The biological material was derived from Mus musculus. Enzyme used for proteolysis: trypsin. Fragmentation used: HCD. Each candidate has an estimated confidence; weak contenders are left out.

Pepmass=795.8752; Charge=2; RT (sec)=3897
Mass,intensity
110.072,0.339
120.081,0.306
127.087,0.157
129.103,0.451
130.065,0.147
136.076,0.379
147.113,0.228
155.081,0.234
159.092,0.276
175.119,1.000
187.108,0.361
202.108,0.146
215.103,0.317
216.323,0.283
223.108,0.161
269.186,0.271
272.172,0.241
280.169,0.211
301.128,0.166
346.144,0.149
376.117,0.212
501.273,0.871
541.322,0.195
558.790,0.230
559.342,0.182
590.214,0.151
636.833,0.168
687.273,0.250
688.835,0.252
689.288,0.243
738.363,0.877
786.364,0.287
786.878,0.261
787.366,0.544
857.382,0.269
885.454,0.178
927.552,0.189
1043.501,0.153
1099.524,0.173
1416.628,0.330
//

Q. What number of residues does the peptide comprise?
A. Peptide length = 13 residues.

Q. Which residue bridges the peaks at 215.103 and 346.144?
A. Delta = 131.041; match: methionine (M) (residue mass 131.040).

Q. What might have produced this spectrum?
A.
1. DVMEDVVEDRLDR, near certain

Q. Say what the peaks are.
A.
| m/z | ion |
|---|---|
| 175.119 | y1 |
| 187.108 | a2 |
| 215.103 | b2 |
| 346.144 | b3 |
| 376.117 | int(MED) |
| 501.273 | y8++ |
| 541.322 | y4-H2O |
| 558.790 | y9++ |
| 590.214 | b5 |
| 688.835 | y11++ |
| 689.288 | b6 |
| 738.363 | y12++ |
| 786.878 | precursor-H2O++ |
| 787.366 | precursor-NH3++ |
| 1416.628 | b12 |

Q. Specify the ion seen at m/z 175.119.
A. It is y1 at m/z 175.119: the last residue (R), charge 1+.

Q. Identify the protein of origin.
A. Syntaxin-binding protein 2 (Stxbp2, Q64324), residues 481 to 493.

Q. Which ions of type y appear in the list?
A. y1, y8, y9, y11 and y12.